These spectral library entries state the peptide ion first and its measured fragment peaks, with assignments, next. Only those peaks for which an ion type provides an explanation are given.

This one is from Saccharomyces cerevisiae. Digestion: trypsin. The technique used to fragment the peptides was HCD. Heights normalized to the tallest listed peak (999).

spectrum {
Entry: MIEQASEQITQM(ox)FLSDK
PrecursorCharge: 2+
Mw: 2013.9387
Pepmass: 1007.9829
# mz;Abundance;label
129.103;399;y1-H2O
217.138;999;a2
245.132;542;b2
258.110;598;internal EQ
349.176;477;y3
374.177;307;b3
609.322;481;y5
884.420;295;y7
985.471;819;y8
1098.565;333;y9
1442.715;325;y12
1513.743;279;y13
}
Probability correct: 0.99

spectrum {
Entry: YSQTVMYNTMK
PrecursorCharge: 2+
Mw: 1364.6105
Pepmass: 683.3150
# mz;Abundance;label
101.072;352;imm Q
129.104;306;y1-H2O
130.087;104;y1-NH3
136.076;999;imm Y
147.114;101;y1
223.109;262;a2
251.104;123;b2
361.152;128;b3-H2O
493.246;208;y4
510.206;95;internal MYNT
656.310;205;y5
787.359;392;y6
886.416;199;y7
987.470;236;y8
1202.553;105;y10
}
Probability correct: 0.99